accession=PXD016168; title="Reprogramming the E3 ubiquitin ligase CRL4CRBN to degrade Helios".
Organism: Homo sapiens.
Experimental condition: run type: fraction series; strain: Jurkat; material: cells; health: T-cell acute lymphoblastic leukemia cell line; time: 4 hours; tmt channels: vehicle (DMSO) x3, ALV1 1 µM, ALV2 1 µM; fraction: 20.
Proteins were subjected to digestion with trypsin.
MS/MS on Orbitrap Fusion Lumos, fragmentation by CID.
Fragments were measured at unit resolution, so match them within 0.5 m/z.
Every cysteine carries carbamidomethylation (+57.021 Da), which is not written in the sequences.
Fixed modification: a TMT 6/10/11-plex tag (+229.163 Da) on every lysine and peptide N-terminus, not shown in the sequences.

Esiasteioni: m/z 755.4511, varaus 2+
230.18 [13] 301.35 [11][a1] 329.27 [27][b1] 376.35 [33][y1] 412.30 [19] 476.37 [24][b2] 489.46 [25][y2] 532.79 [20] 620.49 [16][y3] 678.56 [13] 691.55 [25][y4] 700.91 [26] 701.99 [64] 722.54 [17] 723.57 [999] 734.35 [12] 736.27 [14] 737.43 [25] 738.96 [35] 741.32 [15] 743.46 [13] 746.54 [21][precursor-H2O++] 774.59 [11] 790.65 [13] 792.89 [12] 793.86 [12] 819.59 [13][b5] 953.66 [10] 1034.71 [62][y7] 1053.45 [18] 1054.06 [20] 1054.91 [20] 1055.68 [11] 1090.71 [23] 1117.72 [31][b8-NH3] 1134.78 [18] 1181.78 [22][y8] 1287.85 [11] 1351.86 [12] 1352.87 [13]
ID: VM[Oxidation]PFVAMIK
Estimated probability: 99%
Other possibilities: none close
PTMs: oxidation on M2
Formula: C65[13C]8H122N12[15N]2O15S2
Mass error: +0.8 ppm
Share of listed intensity explained: 17%
Backbone bonds with an ion: 6 of 8
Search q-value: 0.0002
Protein match: Leucine--tRNA ligase, cytoplasmic (LARS1, Q9P2J5)
Location: 989-997
Organism: Homo sapiens
Measured neutral mass: 1508.888 Da